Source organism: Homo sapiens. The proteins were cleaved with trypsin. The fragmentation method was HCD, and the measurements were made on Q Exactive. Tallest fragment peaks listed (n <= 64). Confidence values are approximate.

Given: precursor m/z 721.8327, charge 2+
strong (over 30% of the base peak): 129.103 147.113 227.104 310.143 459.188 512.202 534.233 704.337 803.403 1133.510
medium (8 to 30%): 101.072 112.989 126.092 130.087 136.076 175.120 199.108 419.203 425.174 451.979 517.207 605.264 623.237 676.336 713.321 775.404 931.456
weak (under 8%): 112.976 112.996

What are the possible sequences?
RFDDAVVQSDM[Dioxidation]K (90%)

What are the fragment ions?
101.072 Q immonium, 129.103 y1-18, 130.087 y1-17, 147.113 y1, 310.143 y2, 419.203 b3, 425.174 y3, 512.202 y4, 517.207 b4-17, 534.233 b4, 605.264 b5, 623.237 y5-17, 676.336 a6, 704.337 b6, 713.321 p-17^2, 775.404 a7, 803.403 b7, 931.456 b8, 1133.510 b10

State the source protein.
Heat shock cognate 71 kDa protein (HSPA8, P11142), residues 77 to 88.

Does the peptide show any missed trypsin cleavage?
1 in total, after R1.